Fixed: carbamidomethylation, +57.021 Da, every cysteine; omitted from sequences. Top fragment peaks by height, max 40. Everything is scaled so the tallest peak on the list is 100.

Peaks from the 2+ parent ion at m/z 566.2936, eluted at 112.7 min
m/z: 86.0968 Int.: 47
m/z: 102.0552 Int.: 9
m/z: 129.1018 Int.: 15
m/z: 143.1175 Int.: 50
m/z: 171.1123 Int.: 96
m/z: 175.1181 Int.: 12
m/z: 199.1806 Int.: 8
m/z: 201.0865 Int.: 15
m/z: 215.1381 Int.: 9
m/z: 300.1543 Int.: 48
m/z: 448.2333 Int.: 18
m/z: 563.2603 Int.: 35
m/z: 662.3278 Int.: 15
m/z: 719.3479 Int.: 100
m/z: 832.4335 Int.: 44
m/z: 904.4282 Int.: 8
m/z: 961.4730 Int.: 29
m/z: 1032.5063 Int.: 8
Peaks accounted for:
86.0968 imm. L/I
102.0552 imm. E
143.1175 a2+
171.1123 b2+
175.1181 y1+
201.0865 int AE
300.1543 b3+
448.2333 y3+
563.2603 y4+
662.3278 y5+
719.3479 y6+
832.4335 y7+
961.4730 y8+
1032.5063 y9+
Best match: VAELGVDCLR (99%)
Modifications: only the fixed ones | Elemental formula: C47H82N14O16S | Theoretical neutral mass: 1130.5754 Da | Precursor mass error: -2.4 ppm | Intensity explained: 93% | Bond coverage: 8 of 9 | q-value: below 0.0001 | Protein match: 4-hydroxy-3-methylbut-2-en-1-yl diphosphate synthase (flavodoxin) (ispG, Q88PJ7) | Order taken from the database: C8-L9

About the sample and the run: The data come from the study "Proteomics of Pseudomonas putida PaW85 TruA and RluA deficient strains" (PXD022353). This one is from Pseudomonas putida KT2440. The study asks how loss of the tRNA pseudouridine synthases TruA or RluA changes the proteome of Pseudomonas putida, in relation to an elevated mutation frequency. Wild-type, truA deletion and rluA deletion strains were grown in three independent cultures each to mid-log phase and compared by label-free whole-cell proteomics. Conditions of this sample: strain: PaW85 (KT2440 isogenic); material: whole cells; genotype: wild type; medium: M9 glucose + casamino acids; time: mid-log phase. Protease for the digest: trypsin. The measurements were made on LTQ Orbitrap XL.